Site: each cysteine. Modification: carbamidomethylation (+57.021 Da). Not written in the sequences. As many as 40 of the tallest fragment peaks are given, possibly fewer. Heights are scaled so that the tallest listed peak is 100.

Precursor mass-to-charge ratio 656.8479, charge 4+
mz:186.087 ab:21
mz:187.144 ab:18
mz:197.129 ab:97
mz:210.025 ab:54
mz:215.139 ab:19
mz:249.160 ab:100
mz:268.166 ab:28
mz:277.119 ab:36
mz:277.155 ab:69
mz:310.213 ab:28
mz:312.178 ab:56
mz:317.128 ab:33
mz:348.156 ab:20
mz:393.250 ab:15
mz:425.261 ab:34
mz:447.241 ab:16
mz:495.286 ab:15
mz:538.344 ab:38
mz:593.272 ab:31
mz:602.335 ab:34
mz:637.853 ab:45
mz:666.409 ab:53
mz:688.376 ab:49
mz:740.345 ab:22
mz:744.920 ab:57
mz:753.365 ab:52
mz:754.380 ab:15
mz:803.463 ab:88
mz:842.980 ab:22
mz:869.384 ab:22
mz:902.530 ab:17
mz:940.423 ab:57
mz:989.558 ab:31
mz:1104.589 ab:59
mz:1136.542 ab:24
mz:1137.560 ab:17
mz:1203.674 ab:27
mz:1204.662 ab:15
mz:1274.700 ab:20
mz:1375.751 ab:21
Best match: LYMGQFEAPVLTAVDSVHQLIHR [99%]
Mods: none
Calculated mass: 2623.3581 Da
Intensity explained: 87%
Bond coverage: 17 of 22
Source protein: Uncharacterized protein (LtaPh_1503300, A0A640KHI2)
Residues: 396-418
Order not shown by the fragments: L1-Y2, M3-Q5, P9-V10, H22-R23
Peak annotations: 186.087 is int(GQ), 187.144 is int(LT-28), 197.129 is int(PV), 215.139 is int(LT), 249.160 is a2, 268.166 is int(APV), 277.119 is int(FE), 277.155 is b2, 310.213 is int(PVL), 312.178 is y2, 317.128 is int(MGQ), 348.156 is int(FEA), 425.261 is y3, 495.286 is y8(2+), 538.344 is y4, 593.272 is b5, 602.335 is y10(2+), 637.853 is y11(2+), 666.409 is y5, 688.376 is y12(2+), 740.345 is b6, 744.920 is y13(2+), 803.463 is y6, 842.980 is y15(2+), 869.384 is b7, 902.530 is y7, 940.423 is b8, 989.558 is y8, 1104.589 is y9, 1136.542 is b10, 1203.674 is y10, 1274.700 is y11, 1375.751 is y12

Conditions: The study's record names Leishmania tarentolae and Trypanosoma cruzi cruzi. Proteins were proteolysed with trypsin. The mass spectrometer used was Q Exactive, with HCD as the fragmentation method.